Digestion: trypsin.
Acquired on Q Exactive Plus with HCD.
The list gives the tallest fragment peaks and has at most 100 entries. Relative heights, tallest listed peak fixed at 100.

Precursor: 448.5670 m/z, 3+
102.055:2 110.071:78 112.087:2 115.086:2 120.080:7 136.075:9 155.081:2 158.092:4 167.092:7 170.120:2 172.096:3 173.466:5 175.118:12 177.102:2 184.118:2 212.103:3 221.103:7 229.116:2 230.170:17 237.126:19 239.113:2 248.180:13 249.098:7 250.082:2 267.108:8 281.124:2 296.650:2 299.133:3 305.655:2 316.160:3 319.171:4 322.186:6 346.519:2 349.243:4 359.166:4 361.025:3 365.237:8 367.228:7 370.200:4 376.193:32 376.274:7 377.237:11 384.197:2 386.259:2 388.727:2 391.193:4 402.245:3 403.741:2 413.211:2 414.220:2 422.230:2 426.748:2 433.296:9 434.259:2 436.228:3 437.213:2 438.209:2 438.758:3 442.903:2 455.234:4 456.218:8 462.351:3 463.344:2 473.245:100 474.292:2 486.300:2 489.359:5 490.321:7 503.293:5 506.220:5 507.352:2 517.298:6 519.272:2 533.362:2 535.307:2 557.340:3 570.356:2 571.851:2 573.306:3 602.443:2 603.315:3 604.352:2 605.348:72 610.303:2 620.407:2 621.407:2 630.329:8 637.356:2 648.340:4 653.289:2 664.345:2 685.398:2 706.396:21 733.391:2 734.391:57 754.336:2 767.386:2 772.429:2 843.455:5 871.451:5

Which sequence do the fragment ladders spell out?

Precursor (3+) at m/z 448.5670: neutral mass 1342.679 Da.

y series, C-terminal residue first, counted from water plus a proton (19.018):
y1 175.118: +156.100 = R
y3 319.171: +144.053 = a gap that fits G + S (order open)
y4 376.193: +57.022 = G
y5 473.245: +97.052 = P
y6 610.303: +137.058 = H
Taking the last y ion from MH+ leaves 733.38 = a gap, not read here

b ladder as read from the N-terminus, with a proton (1.007) as the base:
b1 377.237: +376.230 = F with the terminal +229.16
b2 490.321: +113.084 = L/I
b3 605.348: +115.027 = D
b4 734.391: +129.043 = E
b5 871.451: +137.060 = H

These singly charged ions give only part of the sequence: (+229.16)-FLDEHPG<gap 144.053>R. Mass does not tell L from I, so L stands for either.

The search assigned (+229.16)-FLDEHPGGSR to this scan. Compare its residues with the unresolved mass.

GS accounts for the 144.053 gap (calc. 144.053).
Peptide mass: 1342.683 Da (calculated).

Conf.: high, 99%
Identified fragments:
imm E	102.055
imm H	110.071
imm R-NH3	112.087
imm F	120.080
int. PG	155.081
y1-NH3	158.092
y1	175.118
int. PGG	212.103
int. LD	229.116
cleaved tag	230.170
y5 2+	237.126
int. EH-CO	239.113
int. EH-H2O	249.098
int. EH	267.108
y6-H2O 2+	296.650
int. PGGS	299.133
y6 2+	305.655
y3	319.171
a1	349.243
y4-NH3	359.166
y4	376.193
b1	377.237
b5 2+	436.228
y5-H2O	455.234
y5-NH3	456.218
y5	473.245
b2	490.321
b3	605.348
y6	610.303
a4	706.396
b4	734.391
a5	843.455
b5	871.451